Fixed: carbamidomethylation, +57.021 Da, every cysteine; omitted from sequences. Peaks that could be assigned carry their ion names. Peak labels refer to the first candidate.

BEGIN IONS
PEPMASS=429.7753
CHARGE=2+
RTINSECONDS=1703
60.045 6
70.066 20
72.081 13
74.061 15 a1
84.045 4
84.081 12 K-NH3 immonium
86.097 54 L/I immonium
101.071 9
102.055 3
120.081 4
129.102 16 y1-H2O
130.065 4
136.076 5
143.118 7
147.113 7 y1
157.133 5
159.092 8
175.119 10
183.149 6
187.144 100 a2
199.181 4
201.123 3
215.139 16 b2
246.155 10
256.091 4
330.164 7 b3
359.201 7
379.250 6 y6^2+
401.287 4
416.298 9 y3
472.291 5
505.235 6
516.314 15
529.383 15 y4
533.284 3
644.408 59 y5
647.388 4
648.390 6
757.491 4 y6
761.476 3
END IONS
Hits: {"TLDILRK": "very strong, 98%"}
Mods: none; Elemental formula: C38H71N11O11; Cleavages seen: 5 of 6; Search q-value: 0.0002; Order taken from the database: L5-R6

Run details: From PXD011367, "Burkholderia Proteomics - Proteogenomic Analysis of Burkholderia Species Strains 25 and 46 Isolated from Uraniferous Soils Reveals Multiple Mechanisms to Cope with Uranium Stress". Sample source (organism): Burkholderia sp. H5.7(2011). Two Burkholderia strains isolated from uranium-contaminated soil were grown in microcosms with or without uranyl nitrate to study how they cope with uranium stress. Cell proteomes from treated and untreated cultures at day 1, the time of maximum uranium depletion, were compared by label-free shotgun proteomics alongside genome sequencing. The proteins had been digested by trypsin. The instrument was Q Exactive.